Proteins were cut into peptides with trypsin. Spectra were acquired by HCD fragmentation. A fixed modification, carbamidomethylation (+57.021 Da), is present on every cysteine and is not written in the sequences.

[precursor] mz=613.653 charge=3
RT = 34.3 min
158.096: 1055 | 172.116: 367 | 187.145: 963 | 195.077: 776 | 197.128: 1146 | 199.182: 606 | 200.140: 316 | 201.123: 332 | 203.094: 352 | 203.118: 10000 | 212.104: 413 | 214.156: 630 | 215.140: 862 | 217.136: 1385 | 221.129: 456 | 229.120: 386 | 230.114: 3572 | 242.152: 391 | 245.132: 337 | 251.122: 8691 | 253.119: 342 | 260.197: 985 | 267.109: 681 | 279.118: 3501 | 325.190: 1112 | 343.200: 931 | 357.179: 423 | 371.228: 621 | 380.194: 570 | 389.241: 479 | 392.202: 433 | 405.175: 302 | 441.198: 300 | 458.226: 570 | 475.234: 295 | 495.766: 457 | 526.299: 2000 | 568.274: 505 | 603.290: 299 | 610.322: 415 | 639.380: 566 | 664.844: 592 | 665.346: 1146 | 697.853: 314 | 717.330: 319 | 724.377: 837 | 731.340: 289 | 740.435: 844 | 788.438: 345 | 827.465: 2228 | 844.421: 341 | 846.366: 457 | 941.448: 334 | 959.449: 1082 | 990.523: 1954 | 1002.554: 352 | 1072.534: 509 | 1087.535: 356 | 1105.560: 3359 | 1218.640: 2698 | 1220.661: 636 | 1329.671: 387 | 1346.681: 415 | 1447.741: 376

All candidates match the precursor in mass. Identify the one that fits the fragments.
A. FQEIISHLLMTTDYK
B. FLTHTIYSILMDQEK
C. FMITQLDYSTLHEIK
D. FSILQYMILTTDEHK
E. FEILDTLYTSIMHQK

C
Matched b and y ions stand at 1 for A, 0 for B, 15 for C, 1 for D and 1 for E.

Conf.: confident, 99%
Peak assignments: 187.145 (int IT-CO), 197.128 (int IT-H2O), 201.123 (int LD-CO), 212.104 (int TQ-H2O), 214.156 (int QL-CO), 215.140 (int IT), 217.136 (int MI-CO), 229.120 (int LD), 230.114 (int TQ), 242.152 (int QL), 245.132 (int MI), 251.122 (a2+), 260.197 (y2+), 267.109 (int HE), 279.118 (b2+), 325.190 (int ITQ-H2O), 343.200 (int ITQ), 357.179 (int QLD), 371.228 (y3-H2O+), 380.194 (int LHE), 389.241 (y3+), 392.202 (b3+), 458.226 (int TQLD), 475.234 (b4-H2O+), 495.766 (y8++), 526.299 (y4+), 603.290 (b5-H2O+), 639.380 (y5+), 664.844 (y11-H2O++), 665.346 (y11-NH3++), 717.330 (b12-NH3++), 724.377 (y12++), 740.435 (y6+), 827.465 (y7+), 990.523 (y8+), 1087.535 (y9-H2O+), 1105.560 (y9+), 1218.640 (y10+), 1329.671 (y11-NH3+), 1346.681 (y11+), 1447.741 (y12+)